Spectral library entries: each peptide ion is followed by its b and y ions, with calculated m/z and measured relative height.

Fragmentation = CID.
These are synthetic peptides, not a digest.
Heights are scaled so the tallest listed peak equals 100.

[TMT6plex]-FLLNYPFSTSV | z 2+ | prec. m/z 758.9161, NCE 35
<peaks>
306.166|3 (y3)
377.239|1 (b1)
393.198|4 (y4)
490.323|7 (b2)
603.407|10 (b3)
637.319|72 (y6)
717.450|18 (b4)
800.383|13 (y7)
880.513|100 (b5)
914.425|9 (y8)
1027.510|6 (y9)
1124.634|26 (b7)
1140.594|3 (y10)
1211.666|9 (b8)
1312.714|9 (b9)
</peaks>

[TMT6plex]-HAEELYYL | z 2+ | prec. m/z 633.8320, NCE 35
<peaks>
295.165|23 (y2)
348.679|2 (b4++)
405.221|14 (b5++)
458.229|4 (y3)
486.753|100 (b6++)
567.309|3 (b3)
568.285|94 (b7++)
571.313|1 (y4)
696.351|4 (b4)
809.435|23 (b5)
972.499|61 (b6)
1135.562|1 (b7)
</peaks>

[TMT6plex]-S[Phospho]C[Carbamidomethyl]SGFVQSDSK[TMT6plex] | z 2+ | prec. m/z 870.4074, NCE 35
<peaks>
376.276|41 (y1)
397.169|12 (b1)
463.308|100 (y2)
557.199|3 (b2)
578.335|16 (y3)
592.311|7 (y9++)
644.231|7 (b3)
665.367|23 (y4)
672.327|1 (y10++)
701.253|9 (b4)
793.425|46 (y5)
848.321|68 (b5)
892.494|23 (y6)
947.390|19 (b6)
1039.562|10 (y7)
1075.448|13 (b7)
1096.584|14 (y8)
1162.480|2 (b8)
1183.616|11 (y9)
1277.507|47 (b9)
1343.646|20 (y10)
1364.539|5 (b10)
</peaks>

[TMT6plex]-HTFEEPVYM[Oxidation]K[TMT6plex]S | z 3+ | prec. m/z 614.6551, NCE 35
<peaks>
305.675|1 (y3++)
367.229|1 (b1)
372.698|7 (b4++)
387.207|29 (y4++)
437.219|25 (b5++)
463.308|36 (y2)
468.277|2 (b2)
485.267|72 (y6++)
485.745|100 (b6++)
535.279|89 (b7++)
549.789|5 (y7++)
690.329|41 (b9++)
744.388|10 (b4)
773.406|47 (y4)
872.475|6 (y5)
873.430|59 (b5)
969.528|8 (y6)
970.483|4 (b6)
1069.552|22 (b7)
1232.615|1 (b8)
</peaks>

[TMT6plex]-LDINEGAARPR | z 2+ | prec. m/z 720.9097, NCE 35
<peaks>
272.172|16 (y2)
314.188|2 (y6++)
343.254|12 (b1)
428.273|2 (y3)
435.731|5 (y8++)
458.281|100 (b2)
492.273|26 (y9++)
499.310|4 (y4)
549.786|4 (y10++)
570.347|5 (y5)
571.365|14 (b3)
585.327|33 (b9++)
627.369|44 (y6)
633.854|23 (b10++)
685.408|21 (b4)
756.411|7 (y7)
814.451|49 (b5)
870.454|12 (y8)
871.472|5 (b6)
942.509|14 (b7)
983.538|61 (y9)
1013.547|11 (b8)
1098.565|9 (y10)
1169.648|25 (b9)
1266.700|11 (b10)
</peaks>

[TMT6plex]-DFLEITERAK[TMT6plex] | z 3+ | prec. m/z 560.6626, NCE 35
<peaks>
188.642|1 (y1++)
302.211|9 (y3++)
345.197|35 (b1)
366.732|2 (y4++)
376.276|13 (y1)
417.256|1 (y5++)
447.313|11 (y2)
473.798|32 (y6++)
492.266|3 (b2)
538.319|30 (y7++)
594.861|3 (y8++)
603.414|2 (y3)
605.350|3 (b3)
617.337|6 (b8++)
652.856|4 (b9++)
668.395|100 (y9++)
734.392|17 (b4)
833.504|2 (y5)
847.476|3 (b5)
946.588|1 (y6)
1077.567|2 (b7)
</peaks>

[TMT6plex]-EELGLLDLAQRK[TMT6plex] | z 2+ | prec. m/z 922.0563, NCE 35
<peaks>
359.213|5 (b1)
376.276|18 (y1)
488.255|17 (b2)
532.377|2 (y2)
601.339|8 (b3)
621.890|2 (y9++)
658.361|7 (b4)
660.435|5 (y3)
678.432|8 (y10++)
731.473|8 (y4)
734.422|10 (b11++)
742.954|31 (y11++)
771.445|16 (b5)
844.557|100 (y5)
884.529|11 (b6)
959.584|10 (y6)
999.556|69 (b7)
1072.668|6 (y7)
1112.640|5 (b8)
1183.677|4 (b9)
1185.752|2 (y8)
1242.773|14 (y9)
1311.736|2 (b10)
1355.857|8 (y10)
1467.837|9 (b11)
1484.900|6 (y11)
</peaks>

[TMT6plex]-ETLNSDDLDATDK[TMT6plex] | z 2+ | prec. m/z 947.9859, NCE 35
<peaks>
359.213|15 (b1)
376.276|68 (y1)
460.260|14 (b2)
491.303|9 (y2)
573.345|13 (b3)
592.350|10 (y3)
663.387|100 (y4)
687.387|20 (b4)
774.419|8 (b5)
778.414|15 (y5)
889.446|57 (b6)
891.498|60 (y6)
1004.473|74 (b7)
1006.525|49 (y7)
1117.557|12 (b8)
1121.552|9 (y8)
1208.584|17 (y9)
1232.584|93 (b9)
1303.621|9 (b10)
1322.627|18 (y10)
1404.669|4 (b11)
1435.711|8 (y11)
1519.696|53 (b12)
1536.759|13 (y12)
</peaks>